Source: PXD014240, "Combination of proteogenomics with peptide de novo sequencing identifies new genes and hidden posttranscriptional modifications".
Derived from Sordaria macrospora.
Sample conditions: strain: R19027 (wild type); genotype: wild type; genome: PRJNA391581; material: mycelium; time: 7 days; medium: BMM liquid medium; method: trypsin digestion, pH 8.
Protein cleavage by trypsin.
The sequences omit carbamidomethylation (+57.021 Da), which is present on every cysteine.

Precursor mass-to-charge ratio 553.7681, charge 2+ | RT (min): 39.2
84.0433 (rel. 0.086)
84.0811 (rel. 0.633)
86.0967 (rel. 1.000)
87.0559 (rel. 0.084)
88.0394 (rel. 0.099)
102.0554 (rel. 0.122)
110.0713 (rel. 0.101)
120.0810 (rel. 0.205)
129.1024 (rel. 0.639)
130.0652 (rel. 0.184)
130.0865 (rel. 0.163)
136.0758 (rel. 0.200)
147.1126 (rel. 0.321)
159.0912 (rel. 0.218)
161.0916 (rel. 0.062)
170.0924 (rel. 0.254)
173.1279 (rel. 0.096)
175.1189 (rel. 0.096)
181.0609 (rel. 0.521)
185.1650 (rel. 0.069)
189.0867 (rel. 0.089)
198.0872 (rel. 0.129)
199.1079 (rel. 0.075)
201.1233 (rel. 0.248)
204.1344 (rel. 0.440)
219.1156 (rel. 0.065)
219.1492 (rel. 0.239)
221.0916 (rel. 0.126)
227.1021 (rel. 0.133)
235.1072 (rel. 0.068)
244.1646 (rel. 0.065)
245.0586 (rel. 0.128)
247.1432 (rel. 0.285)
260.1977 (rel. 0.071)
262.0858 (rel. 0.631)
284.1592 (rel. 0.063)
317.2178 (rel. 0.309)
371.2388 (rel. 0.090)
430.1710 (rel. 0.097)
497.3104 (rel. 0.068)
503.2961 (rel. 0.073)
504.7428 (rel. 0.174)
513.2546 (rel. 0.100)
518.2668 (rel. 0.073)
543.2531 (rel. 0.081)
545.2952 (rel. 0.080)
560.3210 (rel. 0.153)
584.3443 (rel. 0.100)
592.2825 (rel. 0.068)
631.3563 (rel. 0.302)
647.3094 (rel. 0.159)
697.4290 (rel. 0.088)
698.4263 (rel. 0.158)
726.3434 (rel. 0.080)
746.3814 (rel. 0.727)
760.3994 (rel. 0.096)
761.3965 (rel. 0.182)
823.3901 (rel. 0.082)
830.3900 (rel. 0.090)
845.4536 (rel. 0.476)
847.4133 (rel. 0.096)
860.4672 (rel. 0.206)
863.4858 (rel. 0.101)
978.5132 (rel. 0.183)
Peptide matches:
* NM(ox)VDAGWLGK, secure
Mods: oxidation on M2; Molecular formula: C48H75N13O15S; Calculated monoisotopic mass: 1105.5226 Da; Precursor mass error: -0.9 ppm; Protein: 3-hydroxybutyryl-CoA dehydrogenase (SMACR_07053, A0A8S8ZZ37); Residues: 297-306; Species: Sordaria macrospora; Precursor neutral mass: 1105.522 Da
Assigned peaks:
immonium K-NH3: 84.08
immonium L/I: 86.10
a1: 87.06
immonium D: 88.04
y1-H2O: 129.10
y1-NH3: 130.09
y1: 147.11
immonium W: 159.09
b2-CH4SO: 198.09
y2: 204.13
b2-NH3: 245.06
b2: 262.09
y3: 317.22
internal-DAGW: 430.17
y4: 503.30
y5: 560.32
y6: 631.36
y7: 746.38
y8: 845.45